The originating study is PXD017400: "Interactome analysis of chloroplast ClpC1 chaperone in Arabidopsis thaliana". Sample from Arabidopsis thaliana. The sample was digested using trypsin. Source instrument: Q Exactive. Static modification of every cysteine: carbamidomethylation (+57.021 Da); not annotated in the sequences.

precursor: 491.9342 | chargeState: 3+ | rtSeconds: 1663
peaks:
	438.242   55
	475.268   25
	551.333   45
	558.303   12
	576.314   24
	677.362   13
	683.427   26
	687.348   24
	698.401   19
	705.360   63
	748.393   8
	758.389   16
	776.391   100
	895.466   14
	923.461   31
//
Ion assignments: 438.242 is y4, 551.333 is y5, 698.401 is y6, 475.268 is b4, 576.314 is b5, 705.360 is b6, 776.391 is b7, 923.461 is b8, 558.303 is b5-H2O, 687.348 is b6-H2O, 758.389 is b7-H2O, 677.362 is a6, 895.466 is a8
Plausible peptides:
* (pyro)-QIIHTEAFIGHPK: very high
Calculated monoisotopic mass: 1472.7776 Da; Share of listed intensity explained: 93%; Cleavages seen: 6 of 12; Observed mass: 1472.781 Da; Stretches of unproven order: Q1-H4, G10-K13